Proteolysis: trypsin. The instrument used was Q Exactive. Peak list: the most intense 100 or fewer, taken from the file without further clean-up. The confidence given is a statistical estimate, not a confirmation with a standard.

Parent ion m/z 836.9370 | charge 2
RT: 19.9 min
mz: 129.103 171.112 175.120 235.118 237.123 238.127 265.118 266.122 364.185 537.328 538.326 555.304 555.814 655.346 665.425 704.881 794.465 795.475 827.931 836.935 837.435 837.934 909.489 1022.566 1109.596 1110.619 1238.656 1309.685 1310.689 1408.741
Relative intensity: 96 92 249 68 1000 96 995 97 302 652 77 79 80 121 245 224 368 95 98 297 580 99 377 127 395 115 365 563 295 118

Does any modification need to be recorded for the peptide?
No modifications to list.

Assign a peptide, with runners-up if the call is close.
TYVAESLDEKPHKR (firm)

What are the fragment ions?
175.120 [y1] | 537.328 [y4] | 665.425 [y5] | 794.465 [y6] | 909.489 [y7] | 1022.566 [y8] | 1109.596 [y9] | 555.304 [y9++] | 1238.656 [y10] | 1309.685 [y11] | 655.346 [y11++] | 1408.741 [y12] | 704.881 [y12++] | 265.118 [b2] | 364.185 [b3] | 237.123 [a2] | 827.931 [precursor-H2O++] | 836.935 [precursor++] | 171.112 [int. VA] | 235.118 [int. PH] | 238.127 [a2 iso1] | 266.122 [b2 iso1] | 795.475 [y6 iso1] | 837.435 [precursor++ iso1] | 837.934 [precursor++ iso2] | 1310.689 [y11 iso1]

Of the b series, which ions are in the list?
b2 and b3.

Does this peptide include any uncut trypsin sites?
1 altogether: after K13.